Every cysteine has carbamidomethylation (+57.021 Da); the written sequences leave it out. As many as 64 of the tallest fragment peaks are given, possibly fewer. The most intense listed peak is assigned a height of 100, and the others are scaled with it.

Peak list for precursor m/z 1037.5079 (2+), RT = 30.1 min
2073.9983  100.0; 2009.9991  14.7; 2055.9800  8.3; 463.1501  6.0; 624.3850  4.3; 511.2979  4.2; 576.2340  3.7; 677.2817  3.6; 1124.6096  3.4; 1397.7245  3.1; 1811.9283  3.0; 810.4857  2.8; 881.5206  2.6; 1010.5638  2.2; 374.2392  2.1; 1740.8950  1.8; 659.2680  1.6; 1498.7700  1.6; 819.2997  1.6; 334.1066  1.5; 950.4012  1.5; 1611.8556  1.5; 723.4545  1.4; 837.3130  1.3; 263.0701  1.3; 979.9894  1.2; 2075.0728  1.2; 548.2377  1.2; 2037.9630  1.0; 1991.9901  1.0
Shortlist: {"DM(+15.99)AELTCLNEASVLHNLK": 0.99}
Elemental formula: C86H144N24O31S2 | Calculated monoisotopic mass: 2072.9871 Da | Backbone bonds with an ion: 15 of 17
Peak identities: 263.0701 is b2; 334.1066 is b3; 374.2392 is y3; 463.1501 is b4; 511.2979 is y4; 548.2377 is a5; 576.2340 is b5; 624.3850 is y5; 659.2680 is b6-H2O; 677.2817 is b6; 723.4545 is y6; 810.4857 is y7; 819.2997 is b7-H2O; 837.3130 is b7; 881.5206 is y8; 950.4012 is b8; 979.9894 is y17++; 1010.5638 is y9; 1124.6096 is y10; 1397.7245 is y12; 1498.7700 is y13; 1611.8556 is y14; 1740.8950 is y15; 1811.9283 is y16; 2073.9983 is parent

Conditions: Derived from Mus musculus. Recorded for this sample: material: bone marrow myeloma cells; treatment: immunoprecipitation with anti-YBX1 antibody; extract: YBX1 immunoprecipitate, in-gel trypsin digest. Cleavage enzyme: trypsin. Instrument: Q Exactive HF (fragmentation by CID).